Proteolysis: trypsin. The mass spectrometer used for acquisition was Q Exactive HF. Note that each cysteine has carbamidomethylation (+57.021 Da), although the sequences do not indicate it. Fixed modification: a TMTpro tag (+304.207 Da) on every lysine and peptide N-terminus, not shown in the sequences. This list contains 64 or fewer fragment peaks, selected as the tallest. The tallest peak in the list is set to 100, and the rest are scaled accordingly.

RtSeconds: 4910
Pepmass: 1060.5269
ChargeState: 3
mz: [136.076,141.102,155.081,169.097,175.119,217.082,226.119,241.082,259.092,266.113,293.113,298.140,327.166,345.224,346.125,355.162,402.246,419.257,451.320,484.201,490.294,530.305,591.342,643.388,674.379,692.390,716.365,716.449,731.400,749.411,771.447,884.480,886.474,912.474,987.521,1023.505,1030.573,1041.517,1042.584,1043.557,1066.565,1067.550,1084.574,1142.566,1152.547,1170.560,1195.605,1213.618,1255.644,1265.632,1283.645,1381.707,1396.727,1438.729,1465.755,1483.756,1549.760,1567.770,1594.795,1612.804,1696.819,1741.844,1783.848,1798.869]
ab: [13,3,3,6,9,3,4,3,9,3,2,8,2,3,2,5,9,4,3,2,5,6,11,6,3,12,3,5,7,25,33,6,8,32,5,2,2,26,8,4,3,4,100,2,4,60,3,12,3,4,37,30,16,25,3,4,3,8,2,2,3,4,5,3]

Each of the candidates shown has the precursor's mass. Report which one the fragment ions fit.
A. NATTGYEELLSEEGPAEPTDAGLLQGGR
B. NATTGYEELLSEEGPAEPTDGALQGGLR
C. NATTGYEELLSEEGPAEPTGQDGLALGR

B
Matched b and y ions per candidate: 27 for A, 29 for B and 25 for C.

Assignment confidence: firm
Fragment annotation:
| m/z | ion |
|---|---|
| 175.119 | y1+ |
| 345.224 | y3+ |
| 402.246 | y4+ |
| 530.305 | y5+ |
| 643.388 | y6+ |
| 771.447 | y8+ |
| 886.474 | y9+ |
| 987.521 | y10+ |
| 1084.574 | y11+ |
| 1213.618 | y12+ |
| 1381.707 | y14+ |
| 1438.729 | y15+ |
| 1567.770 | y16+ |
| 1696.819 | y17+ |
| 1783.848 | y18+ |
| 419.257 | b1+ |
| 490.294 | b2+ |
| 591.342 | b3+ |
| 692.390 | b4+ |
| 749.411 | b5+ |
| 912.474 | b6+ |
| 1041.517 | b7+ |
| 1170.560 | b8+ |
| 1283.645 | b9+ |
| 1396.727 | b10+ |
| 1483.756 | b11+ |
| 1612.804 | b12+ |
| 1741.844 | b13+ |
| 1798.869 | b14+ |
| 1066.565 | y11-H2O+ |
| 1067.550 | y11-NH3+ |
| 1195.605 | y12-H2O+ |
| 1549.760 | y16-H2O+ |
| 674.379 | b4-H2O+ |
| 731.400 | b5-H2O+ |
| 1023.505 | b7-H2O+ |
| 1152.547 | b8-H2O+ |
| 1265.632 | b9-H2O+ |
| 1465.755 | b11-H2O+ |
| 1594.795 | b12-H2O+ |
| 884.480 | a6+ |
| 1142.566 | a8+ |
| 1255.644 | a9+ |
| 141.102 | int(PA-CO) |
| 155.081 | int(GP) |
| 169.097 | int(PA) |
| 217.082 | int(SE) |
| 226.119 | int(GPA) |
| 241.082 | int(EE-H2O) |
| 259.092 | int(EE) |
| 293.113 | int(YE) |
| 298.140 | int(PAE) |
| 346.125 | int(SEE) |
| 355.162 | int(EGPA) |
| 136.076 | imm(Y) |